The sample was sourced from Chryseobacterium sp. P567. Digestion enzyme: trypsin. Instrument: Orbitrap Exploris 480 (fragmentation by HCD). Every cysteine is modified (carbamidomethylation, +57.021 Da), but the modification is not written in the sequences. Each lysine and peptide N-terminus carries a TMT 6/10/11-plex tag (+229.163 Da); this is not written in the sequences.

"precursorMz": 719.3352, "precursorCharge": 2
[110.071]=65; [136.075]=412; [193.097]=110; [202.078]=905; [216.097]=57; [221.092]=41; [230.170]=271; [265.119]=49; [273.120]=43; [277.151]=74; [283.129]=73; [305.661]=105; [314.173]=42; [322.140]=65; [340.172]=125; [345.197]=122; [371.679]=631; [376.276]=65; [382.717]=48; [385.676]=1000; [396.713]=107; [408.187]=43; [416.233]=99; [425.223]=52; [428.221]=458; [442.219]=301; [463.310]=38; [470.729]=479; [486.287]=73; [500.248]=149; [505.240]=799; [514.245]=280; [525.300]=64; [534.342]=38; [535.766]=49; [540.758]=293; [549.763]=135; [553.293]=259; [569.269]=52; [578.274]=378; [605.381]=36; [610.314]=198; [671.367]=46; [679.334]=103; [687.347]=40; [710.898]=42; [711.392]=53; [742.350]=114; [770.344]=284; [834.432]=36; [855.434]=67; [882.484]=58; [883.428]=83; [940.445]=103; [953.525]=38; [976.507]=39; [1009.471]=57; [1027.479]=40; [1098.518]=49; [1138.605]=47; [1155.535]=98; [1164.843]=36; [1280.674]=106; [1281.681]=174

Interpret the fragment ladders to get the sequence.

In neutral form, the 2+ precursor at m/z 719.3352 has a mass of 1436.656 Da.

Series: b; read from: N-terminus; start: a proton (1.007):
b1 345.197: +344.190 = D with the terminal +229.16
b2 416.233: +71.036 = A
b3 553.293: +137.060 = H
b4 610.314: +57.021 = G
b5 770.344: +160.030 = C(+57.02)
b6 883.428: +113.084 = L/I
b7 940.445: +57.017 = G
b8 1027.479: +87.034 = S
b9 1098.518: +71.039 = A
b10 1155.535: +57.017 = G
Remainder from the last b ion to MH+ minus water: 264.12 = a mass that would fit T + Y

Combined: DAHGCLGSAG[264.12 Da]. These steps give only the mass of each gap. I and L are not distinguished.

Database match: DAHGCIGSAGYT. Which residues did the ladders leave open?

YT accounts for the 264.12 gap (calc. 264.111).
Whole peptide: calculated 1436.656 Da, measured 1436.656.

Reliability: secure
Fragment assignments: 110.071: imm. H; 136.075: imm. Y; 193.097: GY-CO internal; 216.097: GSA internal; 221.092: GY internal; 230.170: tag ion; 265.119: y2-H2O; 273.120: GSAG internal; 283.129: y2; 322.140: y3-H2O; 345.197: b1; 416.233: b2; 442.219: b6++; 470.729: b7++; 505.240: b8-H2O++; 514.245: b8++; 525.300: a3; 540.758: b9-H2O++; 549.763: b9++; 553.293: b3; 569.269: b10-H2O++; 578.274: b10++; 610.314: b4; 742.350: a5; 770.344: b5; 855.434: a6; 883.428: b6; 940.445: b7; 1009.471: b8-H2O; 1027.479: b8; 1098.518: b9; 1155.535: b10